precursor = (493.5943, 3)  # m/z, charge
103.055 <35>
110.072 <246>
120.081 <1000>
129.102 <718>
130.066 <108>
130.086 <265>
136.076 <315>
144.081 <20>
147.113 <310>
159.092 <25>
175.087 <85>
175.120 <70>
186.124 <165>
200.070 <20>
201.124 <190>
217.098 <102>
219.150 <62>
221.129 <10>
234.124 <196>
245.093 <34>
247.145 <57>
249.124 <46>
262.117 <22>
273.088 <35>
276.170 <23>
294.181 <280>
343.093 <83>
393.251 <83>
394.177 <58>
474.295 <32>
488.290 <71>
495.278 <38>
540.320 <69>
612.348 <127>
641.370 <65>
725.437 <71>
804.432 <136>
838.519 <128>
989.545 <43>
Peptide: NFDIGKYTFVFK
Assignment confidence: 99%
Competing matches: -
Mods: none | Mass error: +0.4 ppm | Stretches of unproven order: N1-F2, D3-I4, G5-K6
Fragment ions: [(120.081, "F immonium"), (129.102, "y1-H2O+"), (130.086, "y1-NH3+"), (136.076, "Y immonium"), (147.113, "y1+"), (186.124, "internal GK"), (219.150, "internal FV-CO"), (221.129, "internal TF-CO"), (234.124, "a2+"), (245.093, "b2-NH3+"), (247.145, "internal FV"), (249.124, "internal TF"), (262.117, "b2+"), (276.170, "y2-H2O+"), (294.181, "y2+"), (393.251, "y3+"), (495.278, "y8++"), (540.320, "y4+"), (641.370, "y5+"), (804.432, "y6+"), (989.545, "y8+")]

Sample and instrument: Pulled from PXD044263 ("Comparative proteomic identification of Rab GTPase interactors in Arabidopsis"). Species sampled: Arabidopsis thaliana. Sample conditions: strain: Col-0; material: roots; treatment: naphthyl acetic acid; dose: 5 µM; time: 3 days after treatment (17 days growth); medium: 0.3x Murashige and Skoog, 1% sucrose, liquid; extract: anti-GFP co-immunoprecipitation of crosslinked microsomes. Protein cleavage by trypsin. Instrument | Q Exactive.